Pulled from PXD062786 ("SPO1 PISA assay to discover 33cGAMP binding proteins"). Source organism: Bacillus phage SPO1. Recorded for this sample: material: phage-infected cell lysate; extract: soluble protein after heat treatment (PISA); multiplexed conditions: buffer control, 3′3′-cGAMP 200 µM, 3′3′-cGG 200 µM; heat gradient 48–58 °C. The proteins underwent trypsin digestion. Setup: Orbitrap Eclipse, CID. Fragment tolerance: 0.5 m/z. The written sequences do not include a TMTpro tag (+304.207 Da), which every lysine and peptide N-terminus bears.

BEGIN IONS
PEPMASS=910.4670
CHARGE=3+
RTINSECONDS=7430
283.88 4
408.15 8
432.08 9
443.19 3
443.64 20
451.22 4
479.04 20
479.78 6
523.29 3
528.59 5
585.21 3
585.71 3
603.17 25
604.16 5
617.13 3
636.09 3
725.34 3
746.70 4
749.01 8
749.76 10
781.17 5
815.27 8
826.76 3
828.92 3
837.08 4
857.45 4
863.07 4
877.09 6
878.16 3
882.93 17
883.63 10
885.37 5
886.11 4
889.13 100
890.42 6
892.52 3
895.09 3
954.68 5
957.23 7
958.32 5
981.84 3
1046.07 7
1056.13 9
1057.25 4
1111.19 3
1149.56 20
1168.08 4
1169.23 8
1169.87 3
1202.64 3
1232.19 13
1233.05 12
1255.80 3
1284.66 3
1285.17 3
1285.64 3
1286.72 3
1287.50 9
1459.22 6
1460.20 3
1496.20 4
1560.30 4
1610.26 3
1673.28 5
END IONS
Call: LANPDAAVITNIGESHM[Oxidation]QDLGSR [99%]
PTMs: oxidation on M17
Elemental formula: C108[13C]7H190N32[15N]2O40S
Calculated monoisotopic mass: 2728.3775 Da
Mass error: +0.6 ppm
Matched intensity: 42%
Backbone bonds with an ion: 10 of 22
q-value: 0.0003
Neutral mass: 2728.379 Da
Order taken from the database: L1-N3, P4-D5, N11-I12, G13-E14, S15-D19, L20-R23
Peak labels: 432.08: y4, 1046.07: y9, 1232.19: y11, 1459.22: y13, 1560.30: y14, 837.08: y15++, 603.17: b3, 815.27: b5, 886.11: b6, 443.64: b6++, 957.23: b7, 479.04: b7++, 1056.13: b8, 1169.23: b9, 749.76: b12++, 1149.56: b19++, 604.16: b3 M+1, 958.32: b7 M+1, 1057.25: b8 M+1, 1233.05: y11 M+1, 1460.20: y13 M+1